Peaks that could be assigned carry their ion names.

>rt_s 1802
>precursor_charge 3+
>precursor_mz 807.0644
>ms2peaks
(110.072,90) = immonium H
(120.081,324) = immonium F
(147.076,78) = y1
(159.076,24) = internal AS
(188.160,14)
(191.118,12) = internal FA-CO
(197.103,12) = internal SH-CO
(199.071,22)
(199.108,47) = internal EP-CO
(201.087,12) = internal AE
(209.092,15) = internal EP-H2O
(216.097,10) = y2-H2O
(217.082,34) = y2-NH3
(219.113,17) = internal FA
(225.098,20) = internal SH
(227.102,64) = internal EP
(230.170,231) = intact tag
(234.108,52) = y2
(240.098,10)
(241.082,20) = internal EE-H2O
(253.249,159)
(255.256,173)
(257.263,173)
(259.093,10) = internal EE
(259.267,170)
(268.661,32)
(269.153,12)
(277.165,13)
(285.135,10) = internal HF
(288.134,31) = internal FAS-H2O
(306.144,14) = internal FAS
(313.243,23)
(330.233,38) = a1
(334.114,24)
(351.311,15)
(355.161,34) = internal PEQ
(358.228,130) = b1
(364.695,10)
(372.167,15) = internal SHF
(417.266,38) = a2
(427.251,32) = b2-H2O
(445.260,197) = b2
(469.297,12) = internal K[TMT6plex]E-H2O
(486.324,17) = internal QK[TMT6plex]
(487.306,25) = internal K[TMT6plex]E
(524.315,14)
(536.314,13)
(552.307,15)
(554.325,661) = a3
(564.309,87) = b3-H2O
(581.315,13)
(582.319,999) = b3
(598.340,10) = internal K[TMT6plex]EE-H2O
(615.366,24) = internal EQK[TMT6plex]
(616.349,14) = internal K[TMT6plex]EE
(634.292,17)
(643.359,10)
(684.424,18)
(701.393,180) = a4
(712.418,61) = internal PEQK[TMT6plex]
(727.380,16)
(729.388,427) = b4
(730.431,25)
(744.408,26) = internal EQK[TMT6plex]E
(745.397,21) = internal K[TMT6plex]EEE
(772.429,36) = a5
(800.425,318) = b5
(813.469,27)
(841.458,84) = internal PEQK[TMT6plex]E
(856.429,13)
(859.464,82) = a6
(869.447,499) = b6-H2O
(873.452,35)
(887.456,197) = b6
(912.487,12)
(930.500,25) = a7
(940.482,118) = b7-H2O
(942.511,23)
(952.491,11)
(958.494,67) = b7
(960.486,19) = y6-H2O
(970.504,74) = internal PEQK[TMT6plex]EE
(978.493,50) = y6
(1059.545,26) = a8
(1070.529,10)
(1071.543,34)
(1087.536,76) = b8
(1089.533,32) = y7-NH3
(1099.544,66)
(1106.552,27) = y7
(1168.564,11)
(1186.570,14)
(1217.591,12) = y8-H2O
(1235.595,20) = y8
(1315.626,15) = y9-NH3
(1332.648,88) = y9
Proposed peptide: [TMT6plex]-QSHFASAEPEQK[TMT6plex]EEESQ (confidence 99%)
PTMs: a TMT 6/10/11-plex tag on the N-terminus and a TMT 6/10/11-plex tag on K12 | Chemical formula: C97[13C]8H161N25[15N]2O38 | Theoretical neutral mass: 2418.1705 Da | Precursor error: +0.4 ppm | Bonds covered: 13 of 16 | Measured neutral mass: 2418.171 Da | Cleavage: one end was not made by the enzyme

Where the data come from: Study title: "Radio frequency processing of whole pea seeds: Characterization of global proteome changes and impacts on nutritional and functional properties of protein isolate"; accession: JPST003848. Sampled organism(s): Lathyrus oleraceus subsp. oleraceus. For digestion, trypsin was used. What were the spectra measured on? Q Exactive.